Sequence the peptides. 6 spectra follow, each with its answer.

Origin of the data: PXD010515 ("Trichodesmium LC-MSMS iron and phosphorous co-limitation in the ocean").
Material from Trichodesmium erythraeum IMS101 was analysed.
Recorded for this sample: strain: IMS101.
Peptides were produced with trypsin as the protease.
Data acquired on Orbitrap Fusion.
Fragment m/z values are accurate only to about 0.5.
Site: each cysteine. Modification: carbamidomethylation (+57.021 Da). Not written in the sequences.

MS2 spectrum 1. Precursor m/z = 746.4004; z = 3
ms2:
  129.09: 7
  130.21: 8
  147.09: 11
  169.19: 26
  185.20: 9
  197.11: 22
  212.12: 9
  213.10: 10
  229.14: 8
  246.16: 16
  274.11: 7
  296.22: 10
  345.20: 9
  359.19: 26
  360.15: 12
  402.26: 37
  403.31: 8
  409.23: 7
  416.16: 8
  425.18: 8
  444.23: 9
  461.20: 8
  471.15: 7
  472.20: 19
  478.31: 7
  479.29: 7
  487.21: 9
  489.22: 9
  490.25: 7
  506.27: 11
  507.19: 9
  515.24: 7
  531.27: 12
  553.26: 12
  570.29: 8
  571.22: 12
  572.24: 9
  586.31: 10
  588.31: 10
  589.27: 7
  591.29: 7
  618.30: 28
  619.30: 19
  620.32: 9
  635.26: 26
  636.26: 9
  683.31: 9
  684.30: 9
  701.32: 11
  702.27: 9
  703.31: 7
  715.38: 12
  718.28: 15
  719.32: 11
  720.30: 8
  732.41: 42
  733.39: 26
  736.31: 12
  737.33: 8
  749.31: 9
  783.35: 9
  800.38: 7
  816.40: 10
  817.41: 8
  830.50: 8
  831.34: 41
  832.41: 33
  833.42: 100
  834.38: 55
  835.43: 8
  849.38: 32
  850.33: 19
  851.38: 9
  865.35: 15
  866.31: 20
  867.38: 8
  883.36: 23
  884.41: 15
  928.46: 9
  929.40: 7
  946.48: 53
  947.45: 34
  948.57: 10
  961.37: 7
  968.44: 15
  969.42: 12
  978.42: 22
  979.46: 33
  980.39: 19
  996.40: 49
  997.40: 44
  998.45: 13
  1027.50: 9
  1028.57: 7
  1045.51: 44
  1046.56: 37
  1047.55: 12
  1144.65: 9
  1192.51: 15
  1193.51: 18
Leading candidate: LPNFFETFPVVLTNSEGVVK
Match probability: 0.99
Annotated peaks: y1-18 at 129.09; y1 at 147.09; y2-17 at 229.14; y2 at 246.16; y3 at 345.20; y4 at 402.26; y4 isotope at 403.31; a4 at 444.23; b4 at 472.20; y5 at 531.27; a5 at 591.29; y6 at 618.30; y7-17 at 715.38; y7 at 732.41; y7 isotope at 733.39; y8-17 at 816.40; b7-18 at 831.34; y8 at 833.42; y8 isotope at 834.38; b7 at 849.38; b7 isotope at 850.33; y16^2 at 883.36; y9-18 at 928.46; y9 at 946.48; y9 isotope at 947.45; a8 at 968.44; b8-18 at 978.42; b8-17 at 979.46; b8-17 isotope at 980.39; b8 or b18^2 at 996.40; y10 at 1045.51; y10 isotope at 1046.56; y11 at 1144.65; b10 at 1192.51

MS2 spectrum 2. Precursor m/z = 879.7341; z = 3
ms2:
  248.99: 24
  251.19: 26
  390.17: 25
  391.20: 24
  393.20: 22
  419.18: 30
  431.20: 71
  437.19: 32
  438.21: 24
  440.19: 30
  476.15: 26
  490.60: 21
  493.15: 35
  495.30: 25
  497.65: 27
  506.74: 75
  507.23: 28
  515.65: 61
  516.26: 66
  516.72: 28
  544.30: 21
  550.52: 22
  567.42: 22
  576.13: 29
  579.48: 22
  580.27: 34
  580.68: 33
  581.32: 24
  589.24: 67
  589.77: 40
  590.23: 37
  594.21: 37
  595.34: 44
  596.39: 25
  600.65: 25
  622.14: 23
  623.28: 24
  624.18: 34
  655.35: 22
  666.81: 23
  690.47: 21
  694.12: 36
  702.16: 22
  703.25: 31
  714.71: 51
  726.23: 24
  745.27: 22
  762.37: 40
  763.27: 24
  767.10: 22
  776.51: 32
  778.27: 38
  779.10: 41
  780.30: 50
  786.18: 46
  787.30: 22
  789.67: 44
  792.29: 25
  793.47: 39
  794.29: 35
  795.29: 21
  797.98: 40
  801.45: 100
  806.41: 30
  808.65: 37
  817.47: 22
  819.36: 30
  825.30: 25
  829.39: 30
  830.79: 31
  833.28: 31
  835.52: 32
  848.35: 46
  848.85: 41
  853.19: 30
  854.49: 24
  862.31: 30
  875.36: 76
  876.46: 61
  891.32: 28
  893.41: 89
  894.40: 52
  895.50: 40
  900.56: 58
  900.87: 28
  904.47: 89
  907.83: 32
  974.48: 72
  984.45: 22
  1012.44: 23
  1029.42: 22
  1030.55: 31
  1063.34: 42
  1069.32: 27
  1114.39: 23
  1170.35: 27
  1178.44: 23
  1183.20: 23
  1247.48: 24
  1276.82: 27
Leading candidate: EGIHTQNIHFITDQDTYESNM[+15.9949]K
Match probability: 0.99
Annotated peaks: y3-18 at 390.17; b4-18 at 419.18; b11^3 at 431.20; b4 at 437.19; y4 at 495.30; y5 at 624.18; b7 or y19^3 at 780.30; b15^2 or b8-18 at 875.36; b8 at 893.41; b8 isotope at 894.40; b9-18 at 1012.44; b9 at 1030.55; y9-17 at 1114.39

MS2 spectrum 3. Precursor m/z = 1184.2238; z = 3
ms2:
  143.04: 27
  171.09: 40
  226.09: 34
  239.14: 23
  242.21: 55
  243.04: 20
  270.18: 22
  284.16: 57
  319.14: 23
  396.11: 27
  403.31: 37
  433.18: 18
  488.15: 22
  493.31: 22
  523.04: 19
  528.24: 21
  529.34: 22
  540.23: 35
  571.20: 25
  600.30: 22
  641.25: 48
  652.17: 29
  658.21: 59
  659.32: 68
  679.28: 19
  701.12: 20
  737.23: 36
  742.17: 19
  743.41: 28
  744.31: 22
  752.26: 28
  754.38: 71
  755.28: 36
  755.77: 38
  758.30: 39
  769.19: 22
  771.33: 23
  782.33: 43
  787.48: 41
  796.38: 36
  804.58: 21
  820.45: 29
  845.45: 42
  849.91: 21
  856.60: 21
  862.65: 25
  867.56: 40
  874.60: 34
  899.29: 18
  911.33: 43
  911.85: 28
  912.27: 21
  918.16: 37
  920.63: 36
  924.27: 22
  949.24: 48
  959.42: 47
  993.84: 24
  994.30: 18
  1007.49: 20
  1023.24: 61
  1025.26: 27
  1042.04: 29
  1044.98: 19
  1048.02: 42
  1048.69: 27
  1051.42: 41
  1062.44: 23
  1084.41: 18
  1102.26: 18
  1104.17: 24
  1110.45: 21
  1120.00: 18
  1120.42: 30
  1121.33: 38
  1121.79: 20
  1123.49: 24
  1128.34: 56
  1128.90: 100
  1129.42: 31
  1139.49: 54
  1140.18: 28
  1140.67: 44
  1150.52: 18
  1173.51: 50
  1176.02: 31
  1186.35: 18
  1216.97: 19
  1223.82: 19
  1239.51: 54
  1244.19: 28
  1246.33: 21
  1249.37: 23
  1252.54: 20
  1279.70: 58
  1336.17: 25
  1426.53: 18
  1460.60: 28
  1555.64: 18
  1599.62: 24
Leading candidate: AVLQPQNGNFLIPEDDEDESSIEVEQNHRLD
Match probability: 0.90
Annotated peaks: a2 at 143.04; b2 at 171.09; b3 at 284.16; y3 at 403.31; y4 at 540.23; y6 at 782.33; b16-18^2 at 867.56; y7 at 911.33; y19^2 at 1128.90; y9 at 1139.49; b30^3 at 1140.18; y10 at 1252.54; y12 at 1426.53; y13 at 1555.64

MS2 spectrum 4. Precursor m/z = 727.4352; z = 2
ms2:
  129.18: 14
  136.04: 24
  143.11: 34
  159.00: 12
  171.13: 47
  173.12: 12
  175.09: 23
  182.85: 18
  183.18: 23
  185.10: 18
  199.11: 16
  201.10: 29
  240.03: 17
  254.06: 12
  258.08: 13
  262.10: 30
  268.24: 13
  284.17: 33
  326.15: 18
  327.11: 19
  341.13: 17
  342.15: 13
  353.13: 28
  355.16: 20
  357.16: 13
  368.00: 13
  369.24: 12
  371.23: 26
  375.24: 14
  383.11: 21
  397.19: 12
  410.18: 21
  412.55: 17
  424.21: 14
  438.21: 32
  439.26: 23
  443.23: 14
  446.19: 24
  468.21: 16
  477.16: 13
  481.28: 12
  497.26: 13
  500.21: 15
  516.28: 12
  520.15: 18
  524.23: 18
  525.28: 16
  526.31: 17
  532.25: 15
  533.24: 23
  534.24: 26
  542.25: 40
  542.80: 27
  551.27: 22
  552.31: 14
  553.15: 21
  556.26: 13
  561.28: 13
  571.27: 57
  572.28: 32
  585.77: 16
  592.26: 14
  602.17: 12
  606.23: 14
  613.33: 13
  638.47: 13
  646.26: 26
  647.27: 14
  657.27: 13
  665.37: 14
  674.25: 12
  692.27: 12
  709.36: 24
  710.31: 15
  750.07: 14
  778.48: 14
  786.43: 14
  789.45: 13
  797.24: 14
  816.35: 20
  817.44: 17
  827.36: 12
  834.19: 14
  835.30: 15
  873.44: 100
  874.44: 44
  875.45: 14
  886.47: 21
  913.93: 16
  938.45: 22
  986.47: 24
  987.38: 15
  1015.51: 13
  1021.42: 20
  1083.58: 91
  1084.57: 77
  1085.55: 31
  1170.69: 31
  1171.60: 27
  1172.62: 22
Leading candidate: GLLSPLGGIISAIDK
Match probability: 0.99
Annotated peaks: a2 at 143.11; b2 at 171.13; y2 at 262.10; b3 at 284.17; b4-18 at 353.13; y3-18 at 357.16; b4 at 371.23; y3 at 375.24; y4 at 446.19; b5 at 468.21; y5 at 533.24; y11^2 at 542.25; y12^2 at 585.77; y6 at 646.26; y6 isotope at 647.27; y8 at 816.35; y9 at 873.44; y9 isotope at 874.44; y10 at 986.47; y10 isotope at 987.38; y11 at 1083.58; y11 isotope at 1084.57; y12 at 1170.69; y12 isotope at 1171.60

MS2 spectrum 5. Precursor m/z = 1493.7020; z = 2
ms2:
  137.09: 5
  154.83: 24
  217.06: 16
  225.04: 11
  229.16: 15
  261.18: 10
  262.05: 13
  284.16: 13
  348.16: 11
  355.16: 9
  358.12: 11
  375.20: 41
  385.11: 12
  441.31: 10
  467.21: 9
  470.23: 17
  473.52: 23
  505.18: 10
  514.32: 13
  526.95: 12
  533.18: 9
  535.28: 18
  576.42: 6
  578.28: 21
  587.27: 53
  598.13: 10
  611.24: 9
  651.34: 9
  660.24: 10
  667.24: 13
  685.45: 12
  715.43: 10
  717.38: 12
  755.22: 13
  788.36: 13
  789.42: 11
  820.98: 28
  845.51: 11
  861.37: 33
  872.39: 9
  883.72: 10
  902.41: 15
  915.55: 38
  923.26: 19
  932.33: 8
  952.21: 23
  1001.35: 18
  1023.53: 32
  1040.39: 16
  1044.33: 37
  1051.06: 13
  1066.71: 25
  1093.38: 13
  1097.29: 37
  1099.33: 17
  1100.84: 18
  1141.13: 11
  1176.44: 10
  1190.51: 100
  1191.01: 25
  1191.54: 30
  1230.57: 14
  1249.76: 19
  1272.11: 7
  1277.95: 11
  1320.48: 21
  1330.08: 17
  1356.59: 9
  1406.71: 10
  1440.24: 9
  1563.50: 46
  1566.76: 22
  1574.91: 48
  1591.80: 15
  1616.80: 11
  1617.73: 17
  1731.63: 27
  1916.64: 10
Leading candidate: MDFNVPPAPTADNPTGTCVVLTTPDAER
Match probability: 0.90
Annotated peaks: b2-18 at 229.16; y3-17 at 358.12; y3 at 375.20; y5 at 587.27; b8 at 872.39; y8 at 902.41; y9 at 1001.35; y10 at 1100.84; y23^2 at 1190.51; y15 at 1616.80

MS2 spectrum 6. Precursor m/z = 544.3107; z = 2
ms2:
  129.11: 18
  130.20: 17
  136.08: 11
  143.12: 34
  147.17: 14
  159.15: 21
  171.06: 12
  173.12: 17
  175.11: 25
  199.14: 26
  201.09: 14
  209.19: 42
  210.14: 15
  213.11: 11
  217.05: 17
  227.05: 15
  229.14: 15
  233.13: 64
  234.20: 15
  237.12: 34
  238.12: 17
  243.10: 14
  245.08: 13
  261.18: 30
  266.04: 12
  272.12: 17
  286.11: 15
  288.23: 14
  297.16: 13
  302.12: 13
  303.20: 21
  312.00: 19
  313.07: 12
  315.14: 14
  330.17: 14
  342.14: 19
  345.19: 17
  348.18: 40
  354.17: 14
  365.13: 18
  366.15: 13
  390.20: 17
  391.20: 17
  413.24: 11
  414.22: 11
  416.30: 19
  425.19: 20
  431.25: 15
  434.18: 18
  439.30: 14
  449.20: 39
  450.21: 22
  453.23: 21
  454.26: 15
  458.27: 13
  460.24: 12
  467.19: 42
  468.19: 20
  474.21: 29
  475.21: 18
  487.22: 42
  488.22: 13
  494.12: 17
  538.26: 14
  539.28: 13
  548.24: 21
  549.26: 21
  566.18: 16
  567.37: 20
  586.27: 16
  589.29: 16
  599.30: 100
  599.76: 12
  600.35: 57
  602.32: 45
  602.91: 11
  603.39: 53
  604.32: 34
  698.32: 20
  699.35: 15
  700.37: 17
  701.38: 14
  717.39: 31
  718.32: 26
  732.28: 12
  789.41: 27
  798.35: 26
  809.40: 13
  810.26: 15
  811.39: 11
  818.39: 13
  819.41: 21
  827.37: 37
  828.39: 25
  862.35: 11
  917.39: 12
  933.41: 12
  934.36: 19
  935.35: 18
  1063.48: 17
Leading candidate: FLEVPAQGVK
Match probability: 0.99
Annotated peaks: y1-18 at 129.11; y1 at 147.17; y2-17 at 229.14; a2 at 233.13; b2-18 at 243.10; b2 at 261.18; y3 at 303.20; b3 at 390.20; y4-18 at 413.24; y4-17 or y8^2 at 414.22; y4 at 431.25; b5 at 586.27; y6 at 599.30; y7 at 698.32; y8 at 827.37; y8 isotope at 828.39